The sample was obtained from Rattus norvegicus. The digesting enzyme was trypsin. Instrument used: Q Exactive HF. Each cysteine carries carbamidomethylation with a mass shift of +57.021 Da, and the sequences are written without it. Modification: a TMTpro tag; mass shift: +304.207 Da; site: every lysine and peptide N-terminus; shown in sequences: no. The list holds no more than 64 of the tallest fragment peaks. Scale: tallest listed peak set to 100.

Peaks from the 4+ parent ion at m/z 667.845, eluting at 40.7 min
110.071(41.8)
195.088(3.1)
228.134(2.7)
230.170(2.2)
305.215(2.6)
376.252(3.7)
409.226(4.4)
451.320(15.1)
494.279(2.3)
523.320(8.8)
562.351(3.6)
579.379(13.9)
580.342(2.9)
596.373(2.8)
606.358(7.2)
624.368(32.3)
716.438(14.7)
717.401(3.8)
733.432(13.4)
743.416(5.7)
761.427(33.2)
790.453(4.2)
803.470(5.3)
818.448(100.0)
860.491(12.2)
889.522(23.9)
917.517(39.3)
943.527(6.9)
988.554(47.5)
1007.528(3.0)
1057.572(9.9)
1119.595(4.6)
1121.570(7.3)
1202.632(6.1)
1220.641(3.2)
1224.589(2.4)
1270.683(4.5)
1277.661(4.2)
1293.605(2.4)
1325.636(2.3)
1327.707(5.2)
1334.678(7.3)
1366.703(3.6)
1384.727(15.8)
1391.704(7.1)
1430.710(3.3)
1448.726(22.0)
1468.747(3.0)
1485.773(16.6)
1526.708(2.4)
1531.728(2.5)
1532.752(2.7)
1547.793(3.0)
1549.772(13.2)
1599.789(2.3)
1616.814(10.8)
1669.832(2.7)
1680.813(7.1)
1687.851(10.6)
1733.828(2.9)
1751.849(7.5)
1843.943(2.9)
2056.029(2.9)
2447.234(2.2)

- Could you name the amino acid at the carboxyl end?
  Lysine, written K.

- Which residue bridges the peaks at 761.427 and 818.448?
  Delta = 57.021; match: glycine (G) (residue mass 57.021).

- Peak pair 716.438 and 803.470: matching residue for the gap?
  The observed gap, 87.032, agrees with the residue mass of serine (S), 87.032.

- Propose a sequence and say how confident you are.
  AFTHGVAMTGGGGVNM(ox)GSHQK, 99%

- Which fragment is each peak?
  y(1) at 451.320, y(2) at 579.379, y(3) at 716.438, y(4) at 803.470, y(5) at 860.491, y(6) at 1007.528, y(7) at 1121.570, y(13) at 1549.772, y(14) at 1680.813, y(15) at 1751.849, b(1) at 376.252, b(2) at 523.320, b(3) at 624.368, b(4) at 761.427, b(5) at 818.448, b(6) at 917.517, b(7) at 988.554, b(8) at 1119.595, b(9) at 1220.641, b(10) at 1277.661, b(11) at 1334.678, b(12) at 1391.704, b(13) at 1448.726, b(14) at 1547.793, y(2)-NH3 at 562.351, y(6)-CH4SO at 943.527, y(7)-CH4SO at 1057.572, y(10)-CH4SO at 1270.683, y(11)-CH4SO at 1327.707, y(12)-CH4SO at 1384.727, y(13)-CH4SO at 1485.773, y(13)-NH3 at 1532.752, y(14)-CH4SO at 1616.814, y(15)-CH4SO at 1687.851, y(15)-H2O at 1733.828, y(17)-CH4SO at 1843.943, b(3)-H2O at 606.358, b(4)-H2O at 743.416, b(9)-H2O at 1202.632, b(13)-H2O at 1430.710, a(3) at 596.373, a(4) at 733.432, a(5) at 790.453, a(6) at 889.522, int. HG at 195.088, int. GVA at 228.134, Imm-H at 110.071, intact tag at 305.215

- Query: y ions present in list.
  y1, y2, y3, y4, y5, y6, y7, y13, y14 and y15.